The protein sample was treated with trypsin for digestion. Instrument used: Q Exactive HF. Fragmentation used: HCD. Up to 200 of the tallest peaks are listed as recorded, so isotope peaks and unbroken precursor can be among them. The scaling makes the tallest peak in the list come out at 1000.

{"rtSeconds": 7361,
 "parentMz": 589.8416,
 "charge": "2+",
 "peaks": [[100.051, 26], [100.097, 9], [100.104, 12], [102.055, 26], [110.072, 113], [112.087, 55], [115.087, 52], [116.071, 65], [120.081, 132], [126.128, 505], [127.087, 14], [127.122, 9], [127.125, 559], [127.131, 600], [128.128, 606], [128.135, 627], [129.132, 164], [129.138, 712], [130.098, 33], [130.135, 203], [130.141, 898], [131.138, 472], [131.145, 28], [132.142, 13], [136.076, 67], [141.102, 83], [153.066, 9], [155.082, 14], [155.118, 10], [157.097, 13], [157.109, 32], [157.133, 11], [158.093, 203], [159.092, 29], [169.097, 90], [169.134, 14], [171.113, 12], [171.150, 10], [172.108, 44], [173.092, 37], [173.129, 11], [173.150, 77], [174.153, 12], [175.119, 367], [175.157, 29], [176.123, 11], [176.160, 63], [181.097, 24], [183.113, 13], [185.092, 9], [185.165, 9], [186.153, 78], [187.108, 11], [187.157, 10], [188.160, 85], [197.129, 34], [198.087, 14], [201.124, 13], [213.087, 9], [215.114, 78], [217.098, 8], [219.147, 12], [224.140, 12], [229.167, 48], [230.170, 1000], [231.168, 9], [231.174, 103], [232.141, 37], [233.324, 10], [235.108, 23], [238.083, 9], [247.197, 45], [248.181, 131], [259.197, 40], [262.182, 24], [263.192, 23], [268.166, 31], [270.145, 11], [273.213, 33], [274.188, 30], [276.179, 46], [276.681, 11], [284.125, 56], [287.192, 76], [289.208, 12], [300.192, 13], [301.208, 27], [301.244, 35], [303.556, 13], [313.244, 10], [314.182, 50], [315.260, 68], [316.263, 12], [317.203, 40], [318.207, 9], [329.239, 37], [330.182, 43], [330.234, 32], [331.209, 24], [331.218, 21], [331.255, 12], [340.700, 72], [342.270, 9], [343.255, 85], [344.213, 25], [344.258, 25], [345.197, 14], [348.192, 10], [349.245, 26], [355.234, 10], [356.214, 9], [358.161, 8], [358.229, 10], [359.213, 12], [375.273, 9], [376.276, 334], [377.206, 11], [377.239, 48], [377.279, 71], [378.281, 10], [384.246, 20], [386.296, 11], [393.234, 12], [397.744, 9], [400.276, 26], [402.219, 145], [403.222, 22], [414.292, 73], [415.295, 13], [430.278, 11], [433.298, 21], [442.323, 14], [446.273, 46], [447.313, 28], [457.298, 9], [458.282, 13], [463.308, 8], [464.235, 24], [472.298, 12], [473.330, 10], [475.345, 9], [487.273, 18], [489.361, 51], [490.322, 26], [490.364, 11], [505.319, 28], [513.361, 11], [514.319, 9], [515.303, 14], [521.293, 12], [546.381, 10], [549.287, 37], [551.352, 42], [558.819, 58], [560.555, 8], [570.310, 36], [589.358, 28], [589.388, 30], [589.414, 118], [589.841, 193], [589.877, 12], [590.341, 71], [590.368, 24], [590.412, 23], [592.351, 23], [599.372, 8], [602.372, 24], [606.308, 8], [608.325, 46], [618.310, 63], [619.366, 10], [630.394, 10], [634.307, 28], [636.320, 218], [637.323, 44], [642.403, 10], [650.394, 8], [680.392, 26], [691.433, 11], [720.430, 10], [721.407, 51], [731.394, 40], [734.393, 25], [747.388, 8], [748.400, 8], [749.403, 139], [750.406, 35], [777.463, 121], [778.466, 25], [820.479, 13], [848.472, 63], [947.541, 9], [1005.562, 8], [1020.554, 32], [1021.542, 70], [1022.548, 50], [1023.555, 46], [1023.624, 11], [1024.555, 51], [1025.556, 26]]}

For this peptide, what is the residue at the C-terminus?
That is arginine (R).

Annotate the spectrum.
230.170 cleaved tag, 130.141 reporter, 129.138 reporter, 128.135 reporter, 128.128 reporter, 127.131 reporter, 127.125 reporter, 126.128 reporter, 131.138 reporter, 175.119 y1, 636.320 b4, 130.135 reporter, 158.093 y1-17, 589.841 parent^2, 129.132 reporter, 402.219 b2, 749.403 b5, 120.081 F immonium, 777.463 y7, 231.174 cleaved tag M+1, 215.114 y2-17, 287.192 b1, 590.341 parent^2 M+1, 848.472 b6, 618.310 b4-18, 112.087 R-17 immonium, 721.407 a5, 314.182 y3-17, 608.325 a4, 637.323 b4 M+1, 330.182 internal-FSI-18, 259.197 a1, 731.394 b5-18, 232.141 y2, 549.287 b3, 750.406 b5 M+1, 157.109 y1-18, 131.145 reporter, 778.466 y7 M+1, 331.209 y3, 403.222 b2 M+1, 820.479 a6, 300.192 internal-SIV, 132.142 reporter M+1, 521.293 a3, 430.278 y4, 176.123 y1 M+1, 630.394 y6, 348.192 internal-FSI, 947.541 b7, 127.122 reporter

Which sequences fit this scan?
[TMT6plex]-GDFSIVVGR [very high, 99%]

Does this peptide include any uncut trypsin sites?
None present.